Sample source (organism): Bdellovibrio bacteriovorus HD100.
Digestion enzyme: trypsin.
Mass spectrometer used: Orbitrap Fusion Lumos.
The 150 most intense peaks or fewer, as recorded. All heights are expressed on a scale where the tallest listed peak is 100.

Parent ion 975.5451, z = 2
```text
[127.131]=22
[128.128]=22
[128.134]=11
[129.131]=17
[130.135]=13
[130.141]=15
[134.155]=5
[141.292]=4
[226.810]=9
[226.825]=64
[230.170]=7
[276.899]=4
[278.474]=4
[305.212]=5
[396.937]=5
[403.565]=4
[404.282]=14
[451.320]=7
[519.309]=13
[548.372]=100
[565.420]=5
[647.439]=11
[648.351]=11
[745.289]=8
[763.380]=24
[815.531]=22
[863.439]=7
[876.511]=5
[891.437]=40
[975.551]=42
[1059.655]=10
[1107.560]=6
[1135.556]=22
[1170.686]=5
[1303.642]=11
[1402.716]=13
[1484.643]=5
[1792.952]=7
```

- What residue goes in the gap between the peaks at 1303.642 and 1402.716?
  The spacing comes out at 99.074. That corresponds to valine (V), residue mass 99.068.

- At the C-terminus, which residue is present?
  The residue is lysine (K).

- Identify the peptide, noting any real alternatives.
  (+304.21)-VDEDQPFPAVPK(+304.21), probability 0.99

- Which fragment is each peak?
  451.320: y1
548.372: y2
647.439: y3
815.531: y5
1059.655: y7
404.282: b1
519.309: b2
648.351: b3
763.380: b4
891.437: b5
1135.556: b7
1303.642: b9
1402.716: b10
1170.686: y8-NH3
863.439: a5
1107.560: a7
305.212: whole tag
127.131: tag reporter
128.128: tag reporter
128.134: tag reporter
129.131: tag reporter
130.135: tag reporter
130.141: tag reporter
134.155: tag reporter

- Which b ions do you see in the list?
  b1, b2, b3, b4, b5, b7, b9 and b10.

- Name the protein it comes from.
  Beta-galactosidase (lacZ, P00722, Escherichia coli), residues 507 to 518.